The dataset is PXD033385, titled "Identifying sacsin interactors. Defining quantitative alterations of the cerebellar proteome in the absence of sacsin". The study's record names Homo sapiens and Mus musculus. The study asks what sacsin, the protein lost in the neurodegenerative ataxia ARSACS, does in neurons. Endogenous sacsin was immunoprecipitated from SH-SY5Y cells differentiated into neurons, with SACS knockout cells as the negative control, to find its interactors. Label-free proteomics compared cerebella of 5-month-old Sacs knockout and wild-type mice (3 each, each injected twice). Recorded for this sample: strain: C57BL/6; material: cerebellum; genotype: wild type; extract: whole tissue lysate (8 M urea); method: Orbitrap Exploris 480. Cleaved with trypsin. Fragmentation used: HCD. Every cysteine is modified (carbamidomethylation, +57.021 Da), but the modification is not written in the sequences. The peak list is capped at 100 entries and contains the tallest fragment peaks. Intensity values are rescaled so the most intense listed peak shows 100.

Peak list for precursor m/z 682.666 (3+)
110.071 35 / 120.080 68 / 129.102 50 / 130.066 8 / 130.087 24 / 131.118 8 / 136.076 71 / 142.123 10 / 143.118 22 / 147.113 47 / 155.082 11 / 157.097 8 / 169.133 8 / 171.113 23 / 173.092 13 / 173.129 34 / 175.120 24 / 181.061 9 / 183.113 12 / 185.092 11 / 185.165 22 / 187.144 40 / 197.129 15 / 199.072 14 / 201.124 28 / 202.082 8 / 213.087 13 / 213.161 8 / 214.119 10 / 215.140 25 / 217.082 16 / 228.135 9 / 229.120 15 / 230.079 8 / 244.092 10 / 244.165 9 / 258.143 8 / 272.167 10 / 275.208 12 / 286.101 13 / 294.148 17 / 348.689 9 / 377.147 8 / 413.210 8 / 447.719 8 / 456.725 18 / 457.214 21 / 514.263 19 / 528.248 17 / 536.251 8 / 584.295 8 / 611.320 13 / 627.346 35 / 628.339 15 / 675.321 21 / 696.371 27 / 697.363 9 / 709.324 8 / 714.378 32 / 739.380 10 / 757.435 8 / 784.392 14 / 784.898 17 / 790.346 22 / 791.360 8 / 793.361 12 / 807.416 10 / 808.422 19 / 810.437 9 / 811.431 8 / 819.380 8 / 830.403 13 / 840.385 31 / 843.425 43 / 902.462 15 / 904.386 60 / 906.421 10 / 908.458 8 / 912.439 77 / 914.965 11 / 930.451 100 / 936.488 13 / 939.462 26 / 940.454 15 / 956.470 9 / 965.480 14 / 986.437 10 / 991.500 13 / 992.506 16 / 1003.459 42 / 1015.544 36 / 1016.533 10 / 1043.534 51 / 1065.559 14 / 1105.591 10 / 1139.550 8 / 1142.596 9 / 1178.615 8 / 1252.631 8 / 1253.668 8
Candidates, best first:
1. RLEDLSESIVNDFAYM[Oxidation]K (prob. 0.99)
Mods: oxidation on M16
Molecular formula: C89H140N22O31S
Calculated mass: 2044.9776 Da
Share of listed intensity explained: 63%
Bonds covered: 13 of 16
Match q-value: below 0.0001
Observed mass: 2044.976 Da
Order not shown by the fragments: R1-D4
Peak labels: b8 = 930.451, b8-H2O = 912.439, imm(Y) = 136.076, imm(F) = 120.080, y7 = 904.386, b9 = 1043.534, y1-H2O = 129.102, y1 = 147.113, b7 = 843.425, y8 = 1003.459, a9 = 1015.544, b5 = 627.346, internal-LS-CO = 173.129, b6 = 714.378, y7-CH4SO = 840.385, internal-LS = 201.124, b6-H2O = 696.371, y8-CH4SO = 939.462, y1-NH3 = 130.087, y6 = 790.346, internal-IV-CO = 185.165, y3 = 457.214, y5 = 675.321, b4 = 514.263, b8-H2O 2+ = 456.725, y2 = 294.148, y4 = 528.248, internal-SE = 217.082, a8 = 902.462, internal-DL = 229.120, internal-SE-H2O = 199.072, y5-CH4SO = 611.320, internal-LS-H2O = 183.113, internal-VN = 214.119, y8-NH3 = 986.437, b10 = 1142.596, b6-H2O 2+ = 348.689, b6-NH3 = 697.363, internal-IV = 213.161, internal-ND = 230.079, internal-ND-CO = 202.082, b7-H2O 2+ = 413.210, internal-NDF = 377.147